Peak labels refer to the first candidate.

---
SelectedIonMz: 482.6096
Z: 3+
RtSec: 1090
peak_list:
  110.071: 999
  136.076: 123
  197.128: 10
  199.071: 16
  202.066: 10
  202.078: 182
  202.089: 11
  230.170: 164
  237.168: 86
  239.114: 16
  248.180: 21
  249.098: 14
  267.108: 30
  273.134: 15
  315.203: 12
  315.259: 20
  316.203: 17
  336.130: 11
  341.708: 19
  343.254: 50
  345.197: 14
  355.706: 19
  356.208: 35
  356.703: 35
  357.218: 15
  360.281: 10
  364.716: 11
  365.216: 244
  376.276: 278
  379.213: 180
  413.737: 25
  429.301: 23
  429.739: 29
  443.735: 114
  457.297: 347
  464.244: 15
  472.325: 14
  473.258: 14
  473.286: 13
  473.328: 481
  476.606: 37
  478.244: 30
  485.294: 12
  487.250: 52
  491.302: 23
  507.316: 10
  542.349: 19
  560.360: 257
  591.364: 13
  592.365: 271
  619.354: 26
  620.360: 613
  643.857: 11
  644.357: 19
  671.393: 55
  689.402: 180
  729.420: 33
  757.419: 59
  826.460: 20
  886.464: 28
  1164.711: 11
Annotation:
mz,ion
376.276,y1
473.328,y2
237.168,y2 2+
560.360,y3
689.402,y4
826.460,y5
413.737,y5 2+
343.254,b1
457.297,b2
620.360,b3
757.419,b4
379.213,b4 2+
886.464,b5
443.735,b5 2+
487.250,b6 2+
542.349,y3-H2O
671.393,y4-H2O
478.244,b6-H2O 2+
315.259,a1
429.301,a2
592.365,a3
729.420,a4
476.606,precursor-H2O 3+
239.114,int. HE-CO
249.098,int. HE-H2O
267.108,int. HE
110.071,immonium H
136.076,immonium Y
230.170,tag ion
Possible peptides:
1) (tmt)-LNYHESPK(tmt)	firm
Modifications: a TMT 6/10/11-plex tag on the N-terminus and a TMT 6/10/11-plex tag on K8
Elemental formula: C60[13C]8H106N14[15N]2O18
Monoisotopic mass: 1444.8080 Da
Explained intensity: 83%
Measured neutral mass: 1444.807 Da
Residues whose order the peaks leave open: none

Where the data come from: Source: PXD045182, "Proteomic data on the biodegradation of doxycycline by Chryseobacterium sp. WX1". The sample comes from Chryseobacterium sp. P567. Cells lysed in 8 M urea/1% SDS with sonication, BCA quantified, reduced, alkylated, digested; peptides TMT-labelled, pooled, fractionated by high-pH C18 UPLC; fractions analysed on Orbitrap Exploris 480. Protein digestion was performed with trypsin. Instrument and fragmentation method: Orbitrap Exploris 480, HCD.